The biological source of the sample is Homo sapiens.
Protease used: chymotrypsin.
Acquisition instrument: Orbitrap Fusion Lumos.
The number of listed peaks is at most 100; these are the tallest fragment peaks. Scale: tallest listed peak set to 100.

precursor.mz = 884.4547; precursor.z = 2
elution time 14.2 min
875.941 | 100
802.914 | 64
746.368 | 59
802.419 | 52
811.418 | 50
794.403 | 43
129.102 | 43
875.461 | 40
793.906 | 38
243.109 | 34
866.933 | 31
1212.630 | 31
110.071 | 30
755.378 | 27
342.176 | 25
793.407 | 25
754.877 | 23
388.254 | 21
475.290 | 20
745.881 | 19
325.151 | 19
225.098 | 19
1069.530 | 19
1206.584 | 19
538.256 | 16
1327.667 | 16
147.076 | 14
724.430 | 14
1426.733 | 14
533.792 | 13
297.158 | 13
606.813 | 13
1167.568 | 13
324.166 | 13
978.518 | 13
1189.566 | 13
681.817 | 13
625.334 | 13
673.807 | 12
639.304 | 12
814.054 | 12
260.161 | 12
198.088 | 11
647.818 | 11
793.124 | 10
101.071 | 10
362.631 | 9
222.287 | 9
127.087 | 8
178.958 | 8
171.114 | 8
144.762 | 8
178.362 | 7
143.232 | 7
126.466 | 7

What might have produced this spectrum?
#1 QNVVDVREEHSSKLQ	99%

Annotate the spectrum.
m/z 875.941: p-NH3++
m/z 802.914: b14-NH3++
m/z 746.368: b13-NH3++
m/z 802.419: b14-H2O++
m/z 811.418: b14++
m/z 794.403: b7-NH3+
m/z 875.461: p-H2O++
m/z 243.109: b2+
m/z 1212.630: y10+
m/z 110.071: imm H
m/z 755.378: b13++ M+1
m/z 342.176: b3+
m/z 754.877: b13++
m/z 388.254: y3+
m/z 475.290: y4+
m/z 745.881: b13-H2O++
m/z 325.151: b3-NH3+
m/z 225.098: b2-H2O+
m/z 1069.530: b9+
m/z 1206.584: b10+
m/z 538.256: b5-H2O+
m/z 1327.667: y11+
m/z 147.076: y1+
m/z 1426.733: y12+
m/z 606.813: y10++
m/z 324.166: b3-H2O+
m/z 1189.566: b10-NH3+
m/z 681.817: b12-H2O++
m/z 260.161: y2+
m/z 101.071: a1+

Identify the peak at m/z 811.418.
What appears at m/z 811.418 is b14++, namely the first 14 residues (QNVVDVREEHSSKL), charge 2+.

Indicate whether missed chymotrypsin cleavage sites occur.
Yes, 1; the enzyme did not cut after L14.

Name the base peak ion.
At m/z 875.941: p-NH3++, corresponding to the whole peptide after loss of ammonia.

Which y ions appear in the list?
y1, y2, y3, y4, y10, y11 and y12.